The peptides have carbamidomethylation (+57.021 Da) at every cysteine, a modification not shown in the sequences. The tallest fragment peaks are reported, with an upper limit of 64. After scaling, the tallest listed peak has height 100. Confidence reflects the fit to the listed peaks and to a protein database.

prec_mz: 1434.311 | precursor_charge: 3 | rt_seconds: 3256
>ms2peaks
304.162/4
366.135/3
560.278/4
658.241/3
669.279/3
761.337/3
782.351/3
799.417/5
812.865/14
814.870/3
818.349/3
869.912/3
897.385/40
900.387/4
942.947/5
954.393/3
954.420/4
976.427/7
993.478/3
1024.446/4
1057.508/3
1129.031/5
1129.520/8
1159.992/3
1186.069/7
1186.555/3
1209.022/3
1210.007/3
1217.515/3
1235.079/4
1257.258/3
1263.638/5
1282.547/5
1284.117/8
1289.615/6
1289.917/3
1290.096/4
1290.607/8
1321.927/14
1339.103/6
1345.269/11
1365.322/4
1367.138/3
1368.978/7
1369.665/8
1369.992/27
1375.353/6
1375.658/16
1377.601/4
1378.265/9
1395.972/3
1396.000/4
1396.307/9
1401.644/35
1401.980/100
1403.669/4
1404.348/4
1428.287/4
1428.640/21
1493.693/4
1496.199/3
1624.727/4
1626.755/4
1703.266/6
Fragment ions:
y2: 304.16
internal PPHLD: 560.28
b6: 669.28
y7: 761.34
b7: 782.35
b8-H3PO4: 799.42
y16++: 812.87
y8: 818.35
b8: 897.39
y18++: 942.95
b9: 954.42
y10: 976.43
y11-H2O: 1057.51
y22++: 1129.03
b22++: 1209.02
b12-H3PO4: 1217.52
b23++: 1282.55
b24-H3PO4++: 1290.10
b24-H3PO4++ iso1: 1290.61
b24++: 1339.10
y26++: 1367.14
y38+++: 1377.60
precursor-H3PO4+++: 1401.64
precursor-H3PO4+++ iso1: 1401.98
precursor-H2O+++: 1428.29
precursor-NH3+++: 1428.64
y28++: 1493.69
b28-H3PO4++: 1496.20
y16: 1624.73
Shortlist:
#1 AVS(+79.97)PPHLDGPPS(+79.97)PRS(+79.97)PVIGSEVFLPNSNHVASGAGEAEER: 75%
#2 something else: 25%

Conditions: Species: Homo sapiens. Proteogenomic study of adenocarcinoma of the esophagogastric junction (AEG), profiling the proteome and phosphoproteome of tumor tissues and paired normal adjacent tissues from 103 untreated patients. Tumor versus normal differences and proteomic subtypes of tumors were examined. Peptides were generated by digestion with trypsin. Acquisition instrument: autoflex.